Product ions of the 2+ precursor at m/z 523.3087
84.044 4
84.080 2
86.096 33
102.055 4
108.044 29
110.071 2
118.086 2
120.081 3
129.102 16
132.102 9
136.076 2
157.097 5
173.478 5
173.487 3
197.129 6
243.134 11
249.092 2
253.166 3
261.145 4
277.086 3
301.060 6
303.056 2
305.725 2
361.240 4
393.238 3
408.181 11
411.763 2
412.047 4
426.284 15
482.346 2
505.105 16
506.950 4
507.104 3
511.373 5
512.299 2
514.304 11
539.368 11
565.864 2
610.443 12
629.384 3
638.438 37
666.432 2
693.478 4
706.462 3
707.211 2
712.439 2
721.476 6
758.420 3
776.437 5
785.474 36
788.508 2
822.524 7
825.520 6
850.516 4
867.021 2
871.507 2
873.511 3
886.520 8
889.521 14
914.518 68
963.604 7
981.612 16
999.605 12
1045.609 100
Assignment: GVLRLVM(ox)EL
Confidence: 0.99
Modified residues: oxidation on M7 | Formula: C46H84N12O13S | Precursor error: +2.6 ppm | Cleavages seen: 7 of 8 | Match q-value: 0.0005 | Source protein: NADH dehydrogenase [ubiquinone] iron-sulfur protein 2, mitochondrial (NDUFS2, O75306) | Residues: 93-101 | Protein's organism: Homo sapiens | Order not shown by the fragments: G1-V2
Fragment matches:
84.044 4 immonium E-H2O
84.080 2 unknown
86.096 33 immonium L/I
102.055 4 immonium E
108.044 29 unknown
110.071 2 unknown
118.086 2 unknown
120.081 3 unknown
129.102 16 a2
132.102 9 y1
136.076 2 unknown
157.097 5 b2
173.478 5 unknown
173.487 3 unknown
197.129 6 unknown
243.134 11 y2-H2O
249.092 2 internal M(ox)E-CO
253.166 3 unknown
261.145 4 y2
277.086 3 internal M(ox)E
301.060 6 unknown
303.056 2 unknown
305.725 2 unknown
361.240 4 unknown
393.238 3 b7++
408.181 11 y3
411.763 2 unknown
412.047 4 unknown
426.284 15 b4
482.346 2 internal VLRL
505.105 16 unknown
506.950 4 unknown
507.104 3 unknown
511.373 5 a5
512.299 2 unknown
514.304 11 parent-H2O++
539.368 11 b5
565.864 2 unknown
610.443 12 a6
629.384 3 unknown
638.438 37 b6
666.432 2 unknown
693.478 4 unknown
706.462 3 unknown
707.211 2 unknown
712.439 2 y6-CH4SO
721.476 6 b7-CH4SO
758.420 3 y6-H2O
776.437 5 y6
785.474 36 b7
788.508 2 unknown
822.524 7 unknown
825.520 6 y7-CH4SO
850.516 4 b8-CH4SO
867.021 2 unknown
871.507 2 y7-H2O
873.511 3 unknown
886.520 8 a8
889.521 14 y7
914.518 68 b8
963.604 7 unknown
981.612 16 unknown
999.605 12 unknown
1045.609 100 parent

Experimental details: Source organism: Homo sapiens. Recorded for this sample: run type: fraction series; strain: SK-N-MC expressing HLA-A*02:01; material: cells; health: Ewing sarcoma; treatment: untreated; extract: HLA class I peptides (bb7.2 immunoprecipitation); fraction: 9. The spectra come from peptides that were not subjected to protease digestion. The measurements were made on Orbitrap Fusion.